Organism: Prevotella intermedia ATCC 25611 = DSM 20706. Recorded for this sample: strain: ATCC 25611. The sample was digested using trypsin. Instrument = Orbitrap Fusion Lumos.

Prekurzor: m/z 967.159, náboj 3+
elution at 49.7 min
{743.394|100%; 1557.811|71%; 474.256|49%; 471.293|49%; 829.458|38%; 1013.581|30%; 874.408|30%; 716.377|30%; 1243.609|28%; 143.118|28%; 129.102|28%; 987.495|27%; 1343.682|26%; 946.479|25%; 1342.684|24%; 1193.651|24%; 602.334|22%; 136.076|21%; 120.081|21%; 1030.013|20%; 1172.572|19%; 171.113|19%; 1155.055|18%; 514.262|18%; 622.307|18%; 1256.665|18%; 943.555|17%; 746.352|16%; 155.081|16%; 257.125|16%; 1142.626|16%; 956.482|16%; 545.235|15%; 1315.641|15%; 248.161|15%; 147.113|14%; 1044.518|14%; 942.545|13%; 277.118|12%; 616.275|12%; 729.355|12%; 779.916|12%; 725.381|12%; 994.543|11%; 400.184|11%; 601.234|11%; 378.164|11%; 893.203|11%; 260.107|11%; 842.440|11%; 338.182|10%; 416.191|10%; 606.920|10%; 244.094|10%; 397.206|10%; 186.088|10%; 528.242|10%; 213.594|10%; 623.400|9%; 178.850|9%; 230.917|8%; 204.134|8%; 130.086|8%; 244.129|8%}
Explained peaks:
* 147.113 = y1 +K
* 471.293 = y5
* 602.334 = y6 +M
* 716.377 = y7 +N
* 829.458 = y8 +L
* 942.545 = y9 +L
* 1013.581 = y10 +A
* 1142.626 = y11 +E
* 1256.665 = y12 +N
* 1557.811 = y15 +PGF
* 514.262 = b5
* 746.352 = b7 +TM
* 874.408 = b8 +Q
* 987.495 = b9 +I
* 1044.518 = b10 +G
* 1172.572 = b11 +Q
* 1243.609 = b12 +A
* 622.307 = b12++
* 1342.684 = b13 +V
* 129.102 = y1-H2O
* 130.086 = y1-NH3
* 143.118 = int. IG-CO
* 155.081 = int. PG
* 171.113 = int. IG
* 186.088 = int. GQ
* 244.094 = int. NE
* 257.125 = int. GQA
* 260.107 = int. MQ
* 416.191 = int. PGFN
* 545.235 = int. PGFNE
* 616.275 = int. PGFNEA
* 120.081 = immonium F
* 1343.682 = b13 iso1
Matches:
  KNDGVTMQIGQAVPGFNEALLNMPVGAK | 90%
PTMs: none
Chemical formula: C126H207N35O39S2
Bond coverage: 17 of 27
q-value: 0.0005
Observed mass: 2898.455 Da
Specificity: one end was not made by the enzyme